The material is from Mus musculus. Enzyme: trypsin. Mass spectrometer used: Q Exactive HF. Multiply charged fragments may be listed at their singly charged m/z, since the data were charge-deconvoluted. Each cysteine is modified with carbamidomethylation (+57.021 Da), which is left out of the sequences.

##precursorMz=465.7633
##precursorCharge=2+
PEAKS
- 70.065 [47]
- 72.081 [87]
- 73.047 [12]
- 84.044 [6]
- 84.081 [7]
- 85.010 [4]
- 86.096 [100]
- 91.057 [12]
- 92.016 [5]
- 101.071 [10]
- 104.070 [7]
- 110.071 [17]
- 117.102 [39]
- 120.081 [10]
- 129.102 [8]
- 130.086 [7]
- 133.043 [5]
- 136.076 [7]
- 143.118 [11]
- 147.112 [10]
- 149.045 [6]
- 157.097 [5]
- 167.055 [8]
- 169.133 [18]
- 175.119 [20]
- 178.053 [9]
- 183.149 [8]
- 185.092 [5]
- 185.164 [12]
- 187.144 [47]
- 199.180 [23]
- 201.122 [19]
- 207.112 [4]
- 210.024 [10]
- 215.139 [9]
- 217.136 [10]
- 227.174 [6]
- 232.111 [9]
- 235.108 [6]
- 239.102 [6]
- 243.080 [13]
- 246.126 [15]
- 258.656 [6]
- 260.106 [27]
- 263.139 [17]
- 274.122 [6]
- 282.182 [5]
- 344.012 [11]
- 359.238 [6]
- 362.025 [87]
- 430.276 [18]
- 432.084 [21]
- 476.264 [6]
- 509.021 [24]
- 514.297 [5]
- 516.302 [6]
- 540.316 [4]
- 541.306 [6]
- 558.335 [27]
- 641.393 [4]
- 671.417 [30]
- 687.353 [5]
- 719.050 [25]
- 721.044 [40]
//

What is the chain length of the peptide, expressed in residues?
Residues: 8.

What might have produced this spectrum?
1. VCLQAALR | 99%

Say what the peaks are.
y1 = 175.119, y3 = 359.238, y4 = 430.276, y5 = 558.335, y6 = 671.417, b2 = 260.106, y5-17 = 541.306, a2 = 232.111, imm V = 72.081, imm Q-17 = 84.044, imm L/I = 86.096, imm Q = 101.071, imm C(cam) = 133.043